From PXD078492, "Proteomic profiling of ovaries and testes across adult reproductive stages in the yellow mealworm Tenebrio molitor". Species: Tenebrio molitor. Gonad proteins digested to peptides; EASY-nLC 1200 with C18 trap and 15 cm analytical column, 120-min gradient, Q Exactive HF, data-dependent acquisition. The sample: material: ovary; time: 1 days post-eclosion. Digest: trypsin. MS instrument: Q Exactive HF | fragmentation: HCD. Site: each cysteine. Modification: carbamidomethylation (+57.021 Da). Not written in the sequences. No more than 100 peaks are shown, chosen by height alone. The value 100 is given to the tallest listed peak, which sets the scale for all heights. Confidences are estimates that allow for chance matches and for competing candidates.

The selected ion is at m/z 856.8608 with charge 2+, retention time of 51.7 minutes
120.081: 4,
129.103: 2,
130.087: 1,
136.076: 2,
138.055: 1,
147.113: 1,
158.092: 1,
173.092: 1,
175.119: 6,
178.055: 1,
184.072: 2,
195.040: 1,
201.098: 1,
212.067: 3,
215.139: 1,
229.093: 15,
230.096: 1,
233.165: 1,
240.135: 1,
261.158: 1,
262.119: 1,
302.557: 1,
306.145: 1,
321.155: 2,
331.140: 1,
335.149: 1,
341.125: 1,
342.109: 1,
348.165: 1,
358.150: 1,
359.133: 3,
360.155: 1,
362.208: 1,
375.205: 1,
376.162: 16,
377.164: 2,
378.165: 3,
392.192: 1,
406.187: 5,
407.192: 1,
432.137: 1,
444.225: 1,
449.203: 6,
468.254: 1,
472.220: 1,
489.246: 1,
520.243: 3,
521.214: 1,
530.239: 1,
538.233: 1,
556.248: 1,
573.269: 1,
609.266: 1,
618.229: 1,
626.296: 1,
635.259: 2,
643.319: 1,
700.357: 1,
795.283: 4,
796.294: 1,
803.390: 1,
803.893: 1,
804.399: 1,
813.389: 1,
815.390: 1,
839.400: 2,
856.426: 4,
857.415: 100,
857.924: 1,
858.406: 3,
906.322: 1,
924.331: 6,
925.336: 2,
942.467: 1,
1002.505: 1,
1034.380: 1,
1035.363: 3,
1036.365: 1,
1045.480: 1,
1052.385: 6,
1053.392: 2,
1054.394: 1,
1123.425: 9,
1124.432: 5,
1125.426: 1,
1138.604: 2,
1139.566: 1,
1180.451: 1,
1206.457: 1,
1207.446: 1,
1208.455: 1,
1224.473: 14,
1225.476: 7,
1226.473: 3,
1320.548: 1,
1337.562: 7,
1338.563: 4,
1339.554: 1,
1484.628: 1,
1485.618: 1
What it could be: {"NNFLTAQECNDACR": "99%"}
Modifications: only the fixed ones
Formula: C67H105N23O26S2
Precursor error: +1.6 ppm
Matched intensity: 49%
Bond coverage: 12 of 13
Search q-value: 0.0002
Species: Tenebrio molitor
Measured neutral mass: 1711.707 Da
Annotation:
| m/z | ion |
|---|---|
| 175.119 | y1 +R |
| 335.149 | y2 +C |
| 406.187 | y3 +A |
| 521.214 | y4 +D |
| 635.259 | y5 +N |
| 795.283 | y6 +C |
| 924.331 | y7 +E |
| 1052.385 | y8 +Q |
| 1123.425 | y9 +A |
| 1224.473 | y10 +T |
| 1337.562 | y11 +L |
| 1484.628 | y12 +F |
| 229.093 | b2 +NN |
| 376.162 | b3 +F |
| 489.246 | b4 +L |
| 158.092 | y1-NH3 |
| 618.229 | y5-NH3 |
| 906.322 | y7-H2O |
| 1034.380 | y8-H2O |
| 1035.363 | y8-NH3 |
| 1206.457 | y10-H2O |
| 1207.446 | y10-NH3 |
| 212.067 | b2-NH3 |
| 358.150 | b3-H2O |
| 359.133 | b3-NH3 |
| 472.220 | b4-NH3 |
| 573.269 | b5-NH3 |
| 643.319 | b6-H2O |
| 201.098 | a2 |
| 348.165 | a3 |
| 173.092 | internal TA |
| 215.139 | internal LT |
| 233.165 | internal FL-CO |
| 261.158 | internal FL |
| 262.119 | internal NF |
| 362.208 | internal FLT |
| 375.205 | internal NFL |
| 120.081 | F immonium |
| 230.096 | b2 13C |
| 377.164 | b3 13C |
| 407.192 | y3 13C |
| 925.336 | y7 13C |
| 1036.365 | y8-NH3 13C |
| 1053.392 | y8 13C |
| 1054.394 | y8 13C2 |
| 1124.432 | y9 13C |
| 1125.426 | y9 13C2 |
| 1208.455 | y10-NH3 13C |
| 1225.476 | y10 13C |
| 1226.473 | y10 13C2 |
| 1338.563 | y11 13C |